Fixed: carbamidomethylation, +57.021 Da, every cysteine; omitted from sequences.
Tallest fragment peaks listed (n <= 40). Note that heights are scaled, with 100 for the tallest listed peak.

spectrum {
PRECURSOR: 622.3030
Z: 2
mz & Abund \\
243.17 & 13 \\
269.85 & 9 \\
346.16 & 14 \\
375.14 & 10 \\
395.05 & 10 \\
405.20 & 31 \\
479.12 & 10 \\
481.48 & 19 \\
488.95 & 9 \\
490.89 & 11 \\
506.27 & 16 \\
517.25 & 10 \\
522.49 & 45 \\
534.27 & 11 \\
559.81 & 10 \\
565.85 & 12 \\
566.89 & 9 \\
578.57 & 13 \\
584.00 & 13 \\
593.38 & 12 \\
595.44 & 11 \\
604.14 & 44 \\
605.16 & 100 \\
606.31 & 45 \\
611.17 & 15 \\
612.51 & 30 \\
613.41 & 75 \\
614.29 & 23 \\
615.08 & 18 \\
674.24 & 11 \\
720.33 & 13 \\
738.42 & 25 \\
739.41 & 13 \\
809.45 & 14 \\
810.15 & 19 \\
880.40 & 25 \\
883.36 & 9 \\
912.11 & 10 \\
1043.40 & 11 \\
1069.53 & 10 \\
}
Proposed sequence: ISYAASM[+15.9949]ESLR
Assignment confidence: near certain, 99%
Formula: C52H86N14O19S
Precursor mass error: +0.0 ppm
Matched intensity: 37%
Bonds covered: 7 of 10
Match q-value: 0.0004
Organism: Ceratopteris richardii
Measured neutral mass: 1242.591 Da
Peak labels: 346.16 b3-H2O; 405.20 y7++; 506.27 b5; 522.49 y9++; 565.85 y10++; 593.38 b6; 613.41 parent-H2O++; 738.42 y6; 739.41 y6 isotope; 809.45 y7; 880.40 y8; 1043.40 y9; 1069.53 b10

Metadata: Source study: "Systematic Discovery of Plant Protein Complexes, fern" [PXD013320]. The sample originates from Ceratopteris richardii. The protease here was trypsin. Spectra from Orbitrap Fusion. Fragment masses are of low resolution, good to about 0.5 m/z.